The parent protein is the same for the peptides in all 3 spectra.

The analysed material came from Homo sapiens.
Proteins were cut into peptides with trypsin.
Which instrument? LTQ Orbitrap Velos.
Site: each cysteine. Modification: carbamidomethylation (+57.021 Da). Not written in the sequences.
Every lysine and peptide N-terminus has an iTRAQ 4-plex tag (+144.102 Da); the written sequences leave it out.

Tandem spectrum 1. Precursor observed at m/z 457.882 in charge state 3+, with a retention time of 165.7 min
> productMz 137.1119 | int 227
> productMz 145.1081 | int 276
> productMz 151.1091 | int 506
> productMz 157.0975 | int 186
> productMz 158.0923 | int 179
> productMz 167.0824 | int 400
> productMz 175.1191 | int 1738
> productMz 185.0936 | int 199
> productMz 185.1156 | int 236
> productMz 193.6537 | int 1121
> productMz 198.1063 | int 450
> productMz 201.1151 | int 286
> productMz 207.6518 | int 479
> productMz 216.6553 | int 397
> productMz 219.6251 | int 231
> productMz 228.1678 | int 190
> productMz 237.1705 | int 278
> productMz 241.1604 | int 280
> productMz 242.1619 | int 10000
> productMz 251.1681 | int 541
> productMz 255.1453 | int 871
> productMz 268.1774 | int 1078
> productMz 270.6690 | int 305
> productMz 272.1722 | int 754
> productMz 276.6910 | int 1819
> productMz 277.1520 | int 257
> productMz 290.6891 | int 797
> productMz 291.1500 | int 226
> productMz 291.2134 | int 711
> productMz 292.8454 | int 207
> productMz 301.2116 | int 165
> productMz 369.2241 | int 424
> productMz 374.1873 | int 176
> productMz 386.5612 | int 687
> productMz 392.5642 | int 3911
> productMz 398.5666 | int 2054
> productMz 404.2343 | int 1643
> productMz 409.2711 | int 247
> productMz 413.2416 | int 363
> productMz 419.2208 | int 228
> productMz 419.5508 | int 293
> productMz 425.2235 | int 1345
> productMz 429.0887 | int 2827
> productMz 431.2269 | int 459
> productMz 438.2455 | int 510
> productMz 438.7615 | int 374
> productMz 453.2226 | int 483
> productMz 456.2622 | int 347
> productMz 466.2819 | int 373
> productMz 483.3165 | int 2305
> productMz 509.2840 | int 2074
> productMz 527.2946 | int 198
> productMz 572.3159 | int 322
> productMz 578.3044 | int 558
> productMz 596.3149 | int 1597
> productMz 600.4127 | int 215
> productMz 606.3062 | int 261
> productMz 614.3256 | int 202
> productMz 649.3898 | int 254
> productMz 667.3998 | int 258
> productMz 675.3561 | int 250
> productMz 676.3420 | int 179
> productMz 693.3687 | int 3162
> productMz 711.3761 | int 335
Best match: RLS(ph)PS(ph)ASPPR
Chance of being right: 0.90
Alternative assignments: RLS(ph)PSAS(ph)PPR, probability 0.10
Ion assignments under the best match: 145.11 intact tag | 151.11 b1(2+) | 157.10 int(SP-28) | 158.09 y1-17 | 167.08 int(SP-18) | 175.12 y1 | 185.09 int(SP) | 185.12 y3(2+) | 207.65 b2(2+) | 219.63 y4-18(2+) | 242.16 b3-98(2+) | 255.15 y2-17 | 272.17 y2 | 290.69 b4-98(2+) | 291.15 b3(2+) | 301.21 b1 | 369.22 y3 | 374.19 b5-98(2+) | 425.22 prec-98(3+) | 438.25 y4-18 | 453.22 b7-98(2+) | 456.26 y4 | 483.32 b3-98 | 509.28 y5-18 | 527.29 y5 | 596.31 y6-98 | 693.37 y7-98

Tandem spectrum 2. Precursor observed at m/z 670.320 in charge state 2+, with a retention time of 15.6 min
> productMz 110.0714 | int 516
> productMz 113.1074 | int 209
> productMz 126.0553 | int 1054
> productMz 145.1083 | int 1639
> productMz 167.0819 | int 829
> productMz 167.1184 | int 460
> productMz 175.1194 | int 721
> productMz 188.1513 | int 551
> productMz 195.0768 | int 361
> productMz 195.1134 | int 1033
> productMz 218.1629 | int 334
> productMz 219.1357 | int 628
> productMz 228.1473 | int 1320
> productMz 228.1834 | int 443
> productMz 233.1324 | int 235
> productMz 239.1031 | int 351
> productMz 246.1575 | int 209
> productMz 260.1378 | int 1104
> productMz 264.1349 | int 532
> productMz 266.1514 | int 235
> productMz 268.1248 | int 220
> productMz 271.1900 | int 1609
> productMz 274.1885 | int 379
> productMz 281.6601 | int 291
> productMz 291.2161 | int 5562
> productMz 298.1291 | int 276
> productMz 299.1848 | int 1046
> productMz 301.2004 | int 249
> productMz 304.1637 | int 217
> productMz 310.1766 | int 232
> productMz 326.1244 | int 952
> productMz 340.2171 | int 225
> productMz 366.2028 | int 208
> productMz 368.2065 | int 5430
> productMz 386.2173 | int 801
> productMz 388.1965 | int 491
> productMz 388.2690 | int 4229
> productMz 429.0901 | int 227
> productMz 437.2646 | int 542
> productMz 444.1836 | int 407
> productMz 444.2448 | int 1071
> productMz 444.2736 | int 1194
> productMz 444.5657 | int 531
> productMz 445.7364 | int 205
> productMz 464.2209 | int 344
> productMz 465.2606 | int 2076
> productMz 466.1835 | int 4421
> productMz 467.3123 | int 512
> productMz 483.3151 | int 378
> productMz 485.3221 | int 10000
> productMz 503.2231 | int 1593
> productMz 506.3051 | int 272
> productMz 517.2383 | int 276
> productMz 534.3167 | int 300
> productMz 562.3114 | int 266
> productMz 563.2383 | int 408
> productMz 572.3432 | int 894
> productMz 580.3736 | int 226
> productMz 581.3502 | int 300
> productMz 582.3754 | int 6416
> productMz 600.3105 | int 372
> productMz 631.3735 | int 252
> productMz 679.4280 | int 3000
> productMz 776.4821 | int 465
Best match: T(ph)AS(ph)PPPPPK
Chance of being right: 0.99
Alternative assignments: nothing close
Ion assignments: 145.11 intact tag | 167.12 int(PP-28) | 195.11 int(PP) | 274.19 y1-17 | 291.22 y1 | 298.13 a1 | 299.18 b2-98 | 326.12 b1 | 340.22 y5(2+) | 388.27 y2 | 466.18 b3-98 | 467.31 y3-18 | 485.32 y3 | 563.24 b4-98 | 582.38 y4 | 679.43 y5 | 776.48 y6

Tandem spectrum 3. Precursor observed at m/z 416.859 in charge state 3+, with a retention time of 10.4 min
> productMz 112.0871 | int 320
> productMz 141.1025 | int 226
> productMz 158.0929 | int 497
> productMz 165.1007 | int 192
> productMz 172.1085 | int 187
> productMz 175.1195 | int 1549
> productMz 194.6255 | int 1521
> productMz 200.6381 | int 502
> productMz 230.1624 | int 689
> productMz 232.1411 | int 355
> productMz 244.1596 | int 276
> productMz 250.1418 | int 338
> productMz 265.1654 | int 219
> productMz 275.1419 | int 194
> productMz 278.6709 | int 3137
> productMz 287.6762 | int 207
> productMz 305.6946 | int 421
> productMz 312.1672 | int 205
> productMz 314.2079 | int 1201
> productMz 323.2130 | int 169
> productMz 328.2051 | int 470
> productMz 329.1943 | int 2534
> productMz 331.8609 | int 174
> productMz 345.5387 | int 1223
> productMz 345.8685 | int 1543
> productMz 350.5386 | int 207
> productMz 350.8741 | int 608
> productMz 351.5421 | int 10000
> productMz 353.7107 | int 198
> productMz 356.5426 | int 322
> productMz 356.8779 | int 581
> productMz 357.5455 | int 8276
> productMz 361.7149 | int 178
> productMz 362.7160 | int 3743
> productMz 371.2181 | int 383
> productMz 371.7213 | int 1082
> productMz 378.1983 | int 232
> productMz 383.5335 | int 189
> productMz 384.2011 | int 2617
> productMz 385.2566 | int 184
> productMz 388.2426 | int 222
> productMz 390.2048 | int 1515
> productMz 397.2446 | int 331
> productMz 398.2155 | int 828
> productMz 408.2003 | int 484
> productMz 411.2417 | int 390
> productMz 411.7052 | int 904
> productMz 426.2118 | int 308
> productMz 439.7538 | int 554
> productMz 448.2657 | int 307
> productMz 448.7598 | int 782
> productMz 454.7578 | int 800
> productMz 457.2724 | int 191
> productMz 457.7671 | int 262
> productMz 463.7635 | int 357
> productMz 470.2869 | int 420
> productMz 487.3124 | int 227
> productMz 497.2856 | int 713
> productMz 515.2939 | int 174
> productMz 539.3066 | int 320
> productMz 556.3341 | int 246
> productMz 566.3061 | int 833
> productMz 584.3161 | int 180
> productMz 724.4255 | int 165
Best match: SRVS(ph)VS(ph)PGR
Chance of being right: 0.99
Alternative assignments: nothing close
Ion assignments: 112.09 Imm-R-17 | 158.09 y1-17 | 165.10 y3(2+) | 175.12 y1 | 194.63 b2(2+) | 232.14 b1 | 244.16 b3(2+) | 278.67 b4-98(2+) | 312.17 y3-17 | 328.21 b5-98(2+) | 329.19 y3 | 371.22 b2-17 | 384.20 prec-98(3+) | 388.24 b2 | 398.22 y4-98 | 411.71 b6-98(2+) | 470.29 b3-17 | 487.31 b3 | 497.29 y5-98 | 556.33 b4-98

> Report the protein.
Serine/arginine repetitive matrix protein 1 (SRRM1, Q8IYB3).

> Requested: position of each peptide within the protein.
RLSPSASPPR (387-396), SRVSVSPGR (426-434), TASPPPPPK (614-622).

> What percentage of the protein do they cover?
Coverage = 28/904 residues = 3%.